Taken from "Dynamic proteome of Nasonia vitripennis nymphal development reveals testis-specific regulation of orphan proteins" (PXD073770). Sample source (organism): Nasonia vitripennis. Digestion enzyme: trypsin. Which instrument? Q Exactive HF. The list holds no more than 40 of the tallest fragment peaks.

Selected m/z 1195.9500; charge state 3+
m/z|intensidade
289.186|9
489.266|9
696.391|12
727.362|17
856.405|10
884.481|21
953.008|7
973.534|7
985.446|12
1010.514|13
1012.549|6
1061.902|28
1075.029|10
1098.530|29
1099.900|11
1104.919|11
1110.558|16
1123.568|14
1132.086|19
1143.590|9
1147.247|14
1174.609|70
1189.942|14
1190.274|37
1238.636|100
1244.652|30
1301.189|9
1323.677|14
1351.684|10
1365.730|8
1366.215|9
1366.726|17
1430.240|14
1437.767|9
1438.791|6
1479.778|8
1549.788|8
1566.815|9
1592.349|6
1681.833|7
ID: SADEPKVEELPKPQEVKDEAKPEQPANIAEAAK - firm, 99%
Formula: C155H253N41O56
Precursor error: +2.0 ppm
Backbone bonds with an ion: 17 of 32
Protein match: Uncharacterized protein (A0A7M7IMA8)
Organism: Nasonia vitripennis
Order not fixed by the main ion series: S1-D3, P5-K6, P11-K12, P13-K17, P22-E23, P25-I28, A29-E30, A31-K33
Interpreted peaks:
y3 289.19
y5 489.27
PKVEEL internal 696.39
b7 727.36
b8 856.41
y9 884.48
b17++ 953.01
b9 985.45
b18++ 1010.51
y10 1012.55
b19++ 1075.03
b10 1098.53
y30+++ 1104.92
b20++ 1110.56
y11-H2O 1123.57
y21++ 1132.09
b21++ 1174.61
precursor-H2O+++ 1189.94
precursor-NH3+++ 1190.27
y12 1238.64
y23++ 1244.65
y24++ 1301.19
b12 1323.68
b24++ 1351.68
y25++ 1365.73
y13 1366.73
y26++ 1430.24
y14 1437.77
y27++ 1479.78
y15-NH3 1549.79
y15 1566.82
y29++ 1592.35
y16 1681.83